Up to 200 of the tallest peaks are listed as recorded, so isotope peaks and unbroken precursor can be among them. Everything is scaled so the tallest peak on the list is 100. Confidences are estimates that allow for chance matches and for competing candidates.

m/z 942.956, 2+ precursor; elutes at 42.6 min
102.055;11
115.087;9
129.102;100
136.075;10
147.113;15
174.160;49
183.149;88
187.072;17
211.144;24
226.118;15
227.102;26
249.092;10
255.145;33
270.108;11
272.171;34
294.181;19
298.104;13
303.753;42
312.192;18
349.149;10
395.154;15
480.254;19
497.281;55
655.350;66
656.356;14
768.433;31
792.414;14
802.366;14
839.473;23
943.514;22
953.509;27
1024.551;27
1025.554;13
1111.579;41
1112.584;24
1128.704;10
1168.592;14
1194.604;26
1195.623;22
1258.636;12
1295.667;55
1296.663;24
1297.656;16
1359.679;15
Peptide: EGEPITM[Oxidation]SANAIGTPQPR (very strong)
Mods: oxidation on M7
Chemical formula: C78H129N23O29S
Calculated monoisotopic mass: 1883.9047 Da
Intensity explained: 67%
Bond coverage: 11 of 17
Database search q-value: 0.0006
Protein: Titin (sls, Q9I7U4)
Position in protein: 484-501
Peaks accounted for:
internal PI-CO: 183.15
y6: 655.35
y13-CH4SO: 1295.67
y4: 497.28
y11: 1111.58
y2: 272.17
y2-NH3: 255.15
y7: 768.43
y9: 953.51
y10: 1024.55
internal EP: 227.10
internal PI: 211.14
y11 iso1: 1112.58
y13-CH4SO iso1: 1296.66
y8: 839.47
internal PIT-H2O: 294.18
y4-NH3: 480.25
internal PIT: 312.19
b2: 187.07
y13-CH4SO iso2: 1297.66
b4-H2O: 395.15
internal PQ: 226.12
y13: 1359.68
y6 iso1: 656.36
b3-H2O: 298.10
y10 iso1: 1025.55
y12: 1258.64
a1: 102.06

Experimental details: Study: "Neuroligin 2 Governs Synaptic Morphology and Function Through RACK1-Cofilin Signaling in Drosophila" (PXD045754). In terms of species, the sample is from Drosophila melanogaster. The proteins were cleaved with trypsin. Instrument and fragmentation method: Q Exactive, HCD.